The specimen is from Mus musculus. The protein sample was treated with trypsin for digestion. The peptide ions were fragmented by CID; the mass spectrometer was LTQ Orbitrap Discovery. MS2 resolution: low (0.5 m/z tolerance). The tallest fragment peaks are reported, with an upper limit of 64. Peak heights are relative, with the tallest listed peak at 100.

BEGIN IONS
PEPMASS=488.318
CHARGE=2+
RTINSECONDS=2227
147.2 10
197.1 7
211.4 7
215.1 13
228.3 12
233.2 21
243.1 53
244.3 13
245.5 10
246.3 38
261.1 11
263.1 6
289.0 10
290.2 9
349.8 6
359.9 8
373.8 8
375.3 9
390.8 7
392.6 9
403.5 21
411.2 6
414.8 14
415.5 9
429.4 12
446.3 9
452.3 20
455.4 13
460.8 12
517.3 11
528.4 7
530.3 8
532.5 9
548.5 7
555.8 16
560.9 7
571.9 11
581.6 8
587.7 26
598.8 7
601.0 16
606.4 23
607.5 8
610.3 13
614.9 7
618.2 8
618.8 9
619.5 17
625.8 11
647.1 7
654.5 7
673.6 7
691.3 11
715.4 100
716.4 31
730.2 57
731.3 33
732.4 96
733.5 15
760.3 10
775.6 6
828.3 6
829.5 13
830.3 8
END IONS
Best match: FIKIVEVK (95%)
Modifications: none; Molecular formula: C48H82N10O11; Calculated monoisotopic mass: 974.6165 Da; Share of listed intensity explained: 39%; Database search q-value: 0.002; Source protein: Lon protease homolog, mitochondrial (Lonp1, Q8CGK3)
Fragment ions:
147.2 → y(1)
233.2 → a(2)
243.1 → b(2)-H2O
246.3 → y(2)
261.1 → b(2)
375.3 → y(3)
414.8 → y(7) 2+
715.4 → y(6)
716.4 → y(6) iso1
730.2 → b(6)
731.3 → b(6) iso1
829.5 → b(7)
830.3 → b(7) iso1